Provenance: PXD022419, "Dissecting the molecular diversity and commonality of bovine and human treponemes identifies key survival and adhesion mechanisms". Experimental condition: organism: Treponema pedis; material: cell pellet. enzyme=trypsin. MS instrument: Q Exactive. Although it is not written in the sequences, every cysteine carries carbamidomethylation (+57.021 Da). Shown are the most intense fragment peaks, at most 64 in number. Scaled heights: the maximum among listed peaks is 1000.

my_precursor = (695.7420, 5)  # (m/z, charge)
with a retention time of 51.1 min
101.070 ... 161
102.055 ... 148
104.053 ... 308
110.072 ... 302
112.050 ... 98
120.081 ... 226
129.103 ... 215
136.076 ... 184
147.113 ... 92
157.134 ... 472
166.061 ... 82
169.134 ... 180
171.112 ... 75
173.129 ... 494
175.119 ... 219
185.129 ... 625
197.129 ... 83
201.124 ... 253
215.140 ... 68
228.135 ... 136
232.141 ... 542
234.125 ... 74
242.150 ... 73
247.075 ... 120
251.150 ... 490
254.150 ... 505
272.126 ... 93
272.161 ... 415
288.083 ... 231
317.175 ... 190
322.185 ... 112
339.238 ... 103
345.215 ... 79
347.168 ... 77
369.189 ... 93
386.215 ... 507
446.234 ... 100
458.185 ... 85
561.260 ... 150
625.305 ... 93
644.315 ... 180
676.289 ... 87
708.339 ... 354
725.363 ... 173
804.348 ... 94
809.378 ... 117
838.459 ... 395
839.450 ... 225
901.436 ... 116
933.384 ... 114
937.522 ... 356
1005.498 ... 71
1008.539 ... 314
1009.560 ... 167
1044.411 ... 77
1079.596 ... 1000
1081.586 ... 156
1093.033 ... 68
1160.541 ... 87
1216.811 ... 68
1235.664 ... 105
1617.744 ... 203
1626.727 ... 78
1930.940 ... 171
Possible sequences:
#1 LHAETDKGGVSEAQHGIAELGTIVQEQDDVDGR	fairly high
PTMs: none
Elemental formula: C144H232N44O56
Calculated monoisotopic mass: 3473.6659 Da
Precursor mass error: +2.2 ppm
Share of listed intensity explained: 36%
Bond coverage: 14 of 32
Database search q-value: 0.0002
Source protein: (Fe-S)-binding protein (TPE_1246, S6A3P0)
Residues: 95-127
Precursor neutral mass: 3473.674 Da
Order taken from the database: L1-H2, E4-G16, I17-A18, L20-I23, V24-Q25
Ions assigned: 101.070 (imm. Q); 102.055 (imm. E); 110.072 (imm. H); 175.119 (y1); 232.141 (y2); 242.150 (int. GIA); 251.150 (b2); 254.150 (int. LGT-18); 272.126 (y5-18^2); 272.161 (int. LGT); 322.185 (b3); 347.168 (y3); 446.234 (y4); 458.185 (y8-18^2); 561.260 (y5); 644.315 (b19^3); 676.289 (y6); 804.348 (y7); 809.378 (b16^2); 901.436 (b18^2); 933.384 (y8); 1044.411 (y9-17); 1093.033 (b22-17^2); 1160.541 (y10); 1617.744 (b16); 1930.940 (b19)